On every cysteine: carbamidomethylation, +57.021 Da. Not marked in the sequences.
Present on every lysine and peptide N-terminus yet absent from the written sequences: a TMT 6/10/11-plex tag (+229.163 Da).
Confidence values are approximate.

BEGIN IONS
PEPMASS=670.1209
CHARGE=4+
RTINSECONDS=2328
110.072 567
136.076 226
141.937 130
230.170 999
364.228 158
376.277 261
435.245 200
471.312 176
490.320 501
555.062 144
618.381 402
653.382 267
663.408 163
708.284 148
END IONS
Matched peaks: y1 +K (376.277); y2 +N (490.320); y3 +Y (653.382); b2 +IQ (471.312); b3 +F (618.381); b5^2 +HN (435.245); b7^2 +VK (663.408); immonium H (110.072); immonium Y (136.076); tag ion (230.170)
Suggested sequence: IQFHNVKPECLEAYNK 90%
Mods: only the fixed ones
Precursor error: -4.5 ppm
Explained intensity: 87%
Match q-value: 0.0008
From protein: Protein NipSnap homolog 2 (nipsnap2, Q9PU58)
Neutral mass: 2676.454 Da

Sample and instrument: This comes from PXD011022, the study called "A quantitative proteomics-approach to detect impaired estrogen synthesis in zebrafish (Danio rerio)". Species: Danio rerio. Experimental condition: material: testis; time: 21 days exposure. enzyme=trypsin. The instrument was Q Exactive.